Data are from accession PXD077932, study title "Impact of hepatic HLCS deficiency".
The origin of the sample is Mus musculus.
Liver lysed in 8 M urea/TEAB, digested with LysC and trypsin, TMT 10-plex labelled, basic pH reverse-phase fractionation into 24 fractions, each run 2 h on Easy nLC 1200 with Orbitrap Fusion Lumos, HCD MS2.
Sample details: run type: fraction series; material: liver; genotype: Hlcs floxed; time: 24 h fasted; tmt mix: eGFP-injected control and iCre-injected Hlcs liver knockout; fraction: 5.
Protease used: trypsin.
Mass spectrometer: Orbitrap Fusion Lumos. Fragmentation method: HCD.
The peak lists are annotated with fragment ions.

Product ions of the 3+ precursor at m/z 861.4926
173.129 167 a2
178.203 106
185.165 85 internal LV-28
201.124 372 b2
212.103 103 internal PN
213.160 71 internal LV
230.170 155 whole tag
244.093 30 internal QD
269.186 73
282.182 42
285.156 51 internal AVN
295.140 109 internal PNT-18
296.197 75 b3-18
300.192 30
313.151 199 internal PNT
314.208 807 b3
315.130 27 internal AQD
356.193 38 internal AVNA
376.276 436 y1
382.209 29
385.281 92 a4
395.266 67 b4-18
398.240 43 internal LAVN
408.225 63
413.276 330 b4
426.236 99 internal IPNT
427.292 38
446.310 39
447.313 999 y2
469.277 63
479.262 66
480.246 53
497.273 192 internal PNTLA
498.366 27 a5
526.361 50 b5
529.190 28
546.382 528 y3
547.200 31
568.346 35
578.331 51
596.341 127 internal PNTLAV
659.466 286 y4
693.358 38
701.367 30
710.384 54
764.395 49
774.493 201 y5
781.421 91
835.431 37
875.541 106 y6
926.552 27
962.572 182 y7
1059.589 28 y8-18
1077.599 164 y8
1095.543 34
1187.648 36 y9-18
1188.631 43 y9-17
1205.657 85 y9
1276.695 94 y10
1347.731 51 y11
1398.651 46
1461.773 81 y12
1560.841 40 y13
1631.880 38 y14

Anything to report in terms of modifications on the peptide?
Yes, the peptide has a TMT 6/10/11-plex tag on K23.

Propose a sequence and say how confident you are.
SLLVIPNTLAVNAAQDSTDLVAK(+229.16), 99%

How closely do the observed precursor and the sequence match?
The theoretical m/z is 861.4916, which gives an error of +1.2 ppm.

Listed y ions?
y1, y2, y3, y4, y5, y6, y7, y8, y9, y10, y11, y12, y13 and y14.

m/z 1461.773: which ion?
Peak m/z 1461.773 -> y12: the last 12 residues (NAAQDSTDLVAK), charge 1+.